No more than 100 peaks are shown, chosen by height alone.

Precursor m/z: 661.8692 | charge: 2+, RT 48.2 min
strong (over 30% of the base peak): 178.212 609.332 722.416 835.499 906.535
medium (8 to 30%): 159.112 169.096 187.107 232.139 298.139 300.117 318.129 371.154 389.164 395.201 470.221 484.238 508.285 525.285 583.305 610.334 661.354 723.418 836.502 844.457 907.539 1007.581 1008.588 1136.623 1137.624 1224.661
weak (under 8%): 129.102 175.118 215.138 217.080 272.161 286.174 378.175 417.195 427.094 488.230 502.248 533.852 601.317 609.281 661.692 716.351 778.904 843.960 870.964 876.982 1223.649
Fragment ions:
609.332  y5
722.416  y6
835.499  y7
906.535  y8
508.285  y4
1007.581  y9
723.418  y6 M+1
395.201  y3
836.502  y7 M+1
1136.623  y10
610.334  y5 M+1
187.107  b2
232.139  y2
298.139  b3-H2O
1008.588  y9 M+1
907.539  y8 M+1
318.129  int SET
389.164  int SETA
169.096  b2-H2O
159.112  a2
470.221  b5-H2O
300.117  int SET-H2O
583.305  b6-H2O
1137.624  y10 M+1
1224.661  y11 M+1
1223.649  y11
378.175  y3-NH3
217.080  int SE
488.230  b5
601.317  b6
286.174  int TAL
175.118  y1
417.195  b4
215.138  int LT
ID: VSETALLTLYGR
Confidence: 99%
Modifications: none | Monoisotopic mass: 1321.7242 Da | Matched intensity: 80% | Protein's organism: Mycolicibacterium smegmatis | Measured neutral mass: 1321.724 Da | Residues the ladder does not order: none

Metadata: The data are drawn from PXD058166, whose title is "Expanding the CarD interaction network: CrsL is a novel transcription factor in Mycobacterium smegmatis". The material is from Mycolicibacterium smegmatis. The sample was digested using trypsin. The mass spectrometer used was Orbitrap Fusion Lumos, with HCD as the fragmentation method.